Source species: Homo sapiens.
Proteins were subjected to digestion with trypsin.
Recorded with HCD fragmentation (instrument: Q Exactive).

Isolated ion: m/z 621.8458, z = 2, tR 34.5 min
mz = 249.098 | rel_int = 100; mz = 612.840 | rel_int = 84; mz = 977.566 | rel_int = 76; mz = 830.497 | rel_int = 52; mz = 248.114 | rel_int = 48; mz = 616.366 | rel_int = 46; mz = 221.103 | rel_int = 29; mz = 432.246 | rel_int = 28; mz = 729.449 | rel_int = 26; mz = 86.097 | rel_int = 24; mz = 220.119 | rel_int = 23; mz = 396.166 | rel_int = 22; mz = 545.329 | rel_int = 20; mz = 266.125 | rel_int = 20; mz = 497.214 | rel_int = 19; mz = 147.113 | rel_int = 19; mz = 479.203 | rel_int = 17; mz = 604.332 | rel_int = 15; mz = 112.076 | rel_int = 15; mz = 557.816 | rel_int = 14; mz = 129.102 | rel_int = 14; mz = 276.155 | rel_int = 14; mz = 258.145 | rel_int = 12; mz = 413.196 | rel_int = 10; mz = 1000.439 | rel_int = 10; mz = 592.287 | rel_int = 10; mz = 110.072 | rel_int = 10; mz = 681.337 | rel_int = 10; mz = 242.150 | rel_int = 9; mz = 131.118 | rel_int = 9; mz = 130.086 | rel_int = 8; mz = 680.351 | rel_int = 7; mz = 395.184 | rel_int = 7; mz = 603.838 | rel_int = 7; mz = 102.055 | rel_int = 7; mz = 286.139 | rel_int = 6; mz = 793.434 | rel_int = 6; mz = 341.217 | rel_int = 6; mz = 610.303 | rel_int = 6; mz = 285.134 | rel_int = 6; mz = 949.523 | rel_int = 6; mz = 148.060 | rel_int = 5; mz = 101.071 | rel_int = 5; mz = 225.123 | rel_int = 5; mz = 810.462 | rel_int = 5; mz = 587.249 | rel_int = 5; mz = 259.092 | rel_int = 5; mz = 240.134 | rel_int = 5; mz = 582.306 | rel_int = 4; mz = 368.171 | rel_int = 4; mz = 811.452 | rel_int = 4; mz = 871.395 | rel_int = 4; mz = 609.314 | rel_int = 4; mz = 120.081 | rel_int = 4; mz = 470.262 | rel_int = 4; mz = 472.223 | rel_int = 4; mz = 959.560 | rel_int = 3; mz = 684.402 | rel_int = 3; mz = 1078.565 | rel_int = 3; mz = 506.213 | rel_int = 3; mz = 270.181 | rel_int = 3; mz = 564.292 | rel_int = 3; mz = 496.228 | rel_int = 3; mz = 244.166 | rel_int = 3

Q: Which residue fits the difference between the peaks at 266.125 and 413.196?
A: Measured gap 147.071 versus residue mass 147.068: a match to phenylalanine (F).

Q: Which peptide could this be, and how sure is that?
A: QHFTIALK[Formyl]EK
Estimated confidence: 90%

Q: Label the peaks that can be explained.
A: 147.113 y1, 276.155 y2, 432.246 y3, 545.329 y4, 616.366 y5, 729.449 y6, 830.497 y7, 977.566 y8, 557.816 y9++, 266.125 b2, 413.196 b3, 811.452 b7, 129.102 y1-H2O, 130.086 y1-NH3, 258.145 y2-H2O, 959.560 y8-H2O, 248.114 b2-H2O, 249.098 b2-NH3, 395.184 b3-H2O, 396.166 b3-NH3, 496.228 b4-H2O, 497.214 b4-NH3, 609.314 b5-H2O, 610.303 b5-NH3, 680.351 b6-H2O, 681.337 b6-NH3, 793.434 b7-H2O, 949.523 b8-H2O, 1078.565 b9-H2O, 101.071 a1, 612.840 p-H2O++, 270.181 int. LK[Formyl], 285.134 int. HF, 286.139 int. K[Formyl]E, 341.217 int. ALK[Formyl], 470.262 int. ALK[Formyl]E, 86.097 immonium L/I, 102.055 immonium E, 110.072 immonium H, 120.081 immonium F

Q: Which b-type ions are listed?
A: b2, b3 and b7.